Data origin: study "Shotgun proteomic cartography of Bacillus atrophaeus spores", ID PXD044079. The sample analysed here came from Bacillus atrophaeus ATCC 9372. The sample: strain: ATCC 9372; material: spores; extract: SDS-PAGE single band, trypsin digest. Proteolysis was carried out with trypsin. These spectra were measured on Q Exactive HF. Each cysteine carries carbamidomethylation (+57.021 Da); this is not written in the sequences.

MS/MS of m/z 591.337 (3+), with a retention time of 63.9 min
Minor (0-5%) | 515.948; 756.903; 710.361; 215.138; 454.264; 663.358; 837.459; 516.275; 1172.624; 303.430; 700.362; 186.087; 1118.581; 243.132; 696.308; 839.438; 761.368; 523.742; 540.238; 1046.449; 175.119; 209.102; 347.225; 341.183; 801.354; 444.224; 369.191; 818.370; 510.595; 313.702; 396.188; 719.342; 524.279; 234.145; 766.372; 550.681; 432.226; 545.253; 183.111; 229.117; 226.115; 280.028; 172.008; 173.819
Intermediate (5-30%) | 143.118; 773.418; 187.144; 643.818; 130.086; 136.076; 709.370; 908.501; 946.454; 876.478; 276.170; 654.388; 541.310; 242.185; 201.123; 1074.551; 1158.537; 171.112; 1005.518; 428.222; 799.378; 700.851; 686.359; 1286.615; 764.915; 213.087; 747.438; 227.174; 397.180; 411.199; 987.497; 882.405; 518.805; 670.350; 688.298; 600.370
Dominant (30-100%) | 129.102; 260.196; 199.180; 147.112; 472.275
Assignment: LIKGGGQLEEFKPDIK 99%
Chemical formula: C81H134N20O24 | Share of listed intensity explained: 52% | Bond coverage: 10 of 15 | Protein match: NAD-disulfide oxidoreductase (BATR1942_13880, A0ABM5M0M1) | Organism: Bacillus atrophaeus | Stretches of unproven order: G4-Q7, P13-D14
Marked peaks: y1 = 147.112, y2 = 260.196, y4 = 472.275, y5 = 600.370, y6 = 747.438, y7 = 876.478, y8 = 1005.518, y13 2+ = 709.370, y14 2+ = 773.418, y14 3+ = 515.948, b2 = 227.174, b7 = 654.388, b11 = 1172.624, b14 2+ = 756.903, y1-H2O = 129.102, y1-NH3 = 130.086, y2-H2O = 242.185, y4-H2O = 454.264, y13-H2O 2+ = 700.362, y13-NH3 2+ = 700.851, a2 = 199.180, int(KPD) = 341.183